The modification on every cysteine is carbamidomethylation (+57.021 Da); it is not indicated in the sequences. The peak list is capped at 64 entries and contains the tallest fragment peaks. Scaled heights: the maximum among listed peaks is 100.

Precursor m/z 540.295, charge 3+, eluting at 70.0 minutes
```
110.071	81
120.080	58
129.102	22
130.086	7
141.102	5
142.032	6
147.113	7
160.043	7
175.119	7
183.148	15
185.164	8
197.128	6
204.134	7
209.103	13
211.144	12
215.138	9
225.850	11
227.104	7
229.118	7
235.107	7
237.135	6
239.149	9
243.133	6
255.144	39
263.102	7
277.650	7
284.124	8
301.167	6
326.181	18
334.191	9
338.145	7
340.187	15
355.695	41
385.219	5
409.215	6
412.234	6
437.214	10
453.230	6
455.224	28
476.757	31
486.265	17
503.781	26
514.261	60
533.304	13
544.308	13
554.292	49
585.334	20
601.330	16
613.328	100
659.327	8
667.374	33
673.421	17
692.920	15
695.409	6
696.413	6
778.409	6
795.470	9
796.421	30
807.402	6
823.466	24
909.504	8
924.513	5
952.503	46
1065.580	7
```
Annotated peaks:
255.144	y2
326.181	y3
455.224	y4
554.292	y5
277.650	y5++
667.374	y6
334.191	y6++
796.421	y7
909.504	y8
503.781	y9++
385.219	b3
514.261	b4
613.328	b5
355.695	b6++
823.466	b7
412.234	b7++
952.503	b8
476.757	b8++
533.304	b9++
237.135	y2-H2O
437.214	y4-H2O
778.409	y7-H2O
544.308	y10-H2O++
239.149	b2-NH3
120.080	b2-NH3++
486.265	a4
585.334	a5
795.470	a7
924.513	a8
183.148	internal-PL-CO
197.128	internal-VP
209.103	internal-AH
211.144	internal-PL
215.138	internal-LE-CO
229.118	internal-EV
243.133	internal-LE
338.145	internal-EAH
340.187	internal-PLE
110.071	imm H
Sequence: VREEVPLELVEAHV
P(correct): 0.99
Mods: none | Chemical formula: C72H119N19O23 | Calculated monoisotopic mass: 1617.8726 Da | Share of listed intensity explained: 81% | Bonds covered: 10 of 13 | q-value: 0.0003 | Source protein: SWI/SNF complex subunit SMARCC1 (SMARCC1, Q92922) | Residues: 725-738 | Cleavage: one end was not made by the enzyme | Order taken from the database: V1-E3, H13-V14

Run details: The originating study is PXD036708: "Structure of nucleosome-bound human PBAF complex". Source species: Homo sapiens. Enzymatic digestion was performed using trypsin. Instrument and fragmentation method: Q Exactive, HCD.